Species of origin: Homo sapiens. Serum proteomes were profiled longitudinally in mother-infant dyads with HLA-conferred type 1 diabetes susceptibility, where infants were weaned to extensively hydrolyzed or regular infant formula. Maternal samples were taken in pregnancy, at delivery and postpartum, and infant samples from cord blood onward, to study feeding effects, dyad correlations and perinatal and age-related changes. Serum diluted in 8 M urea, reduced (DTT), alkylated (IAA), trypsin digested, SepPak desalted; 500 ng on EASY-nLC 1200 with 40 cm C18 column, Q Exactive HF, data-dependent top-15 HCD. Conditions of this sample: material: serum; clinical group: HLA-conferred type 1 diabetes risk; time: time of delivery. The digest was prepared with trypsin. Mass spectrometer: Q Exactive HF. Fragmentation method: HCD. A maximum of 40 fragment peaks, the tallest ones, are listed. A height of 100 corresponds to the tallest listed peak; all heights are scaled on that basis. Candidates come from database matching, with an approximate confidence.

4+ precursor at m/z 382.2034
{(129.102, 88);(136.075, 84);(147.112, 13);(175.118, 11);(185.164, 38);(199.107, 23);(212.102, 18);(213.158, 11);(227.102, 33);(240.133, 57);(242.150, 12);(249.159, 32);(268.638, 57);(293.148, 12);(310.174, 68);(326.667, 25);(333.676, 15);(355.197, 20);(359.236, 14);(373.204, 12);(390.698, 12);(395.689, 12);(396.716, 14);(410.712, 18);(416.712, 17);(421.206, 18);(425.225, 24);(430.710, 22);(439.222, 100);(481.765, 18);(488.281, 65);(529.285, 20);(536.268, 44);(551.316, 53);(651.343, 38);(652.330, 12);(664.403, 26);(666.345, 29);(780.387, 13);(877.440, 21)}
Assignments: 310.174 is y2 +KY, 439.222 is y3 +E, 536.268 is y4 +P, 268.638 is y4(2+), 212.102 is b2 +PN, 652.330 is b5 +HFR, 326.667 is b5(2+), 410.712 is b7(2+) +PA, 877.440 is b8 +G, 293.148 is b8(3+), 421.206 is y3-H2O, 430.710 is b8-NH3(2+), 199.107 is internal PE-CO, 227.102 is internal PE, 242.150 is internal AGL, 355.197 is internal PEK, 136.075 is imm. Y
Interpretation: PNHFRPAGLPEKY (99%)
PTMs: none
Chemical formula: C71H104N20O18
Monoisotopic mass: 1524.7837 Da
Intensity explained: 48%
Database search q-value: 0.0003
Peptide ends: one end was not made by the enzyme
Residues whose order the peaks leave open: P1-N2, H3-R5, P6-A7, K12-Y13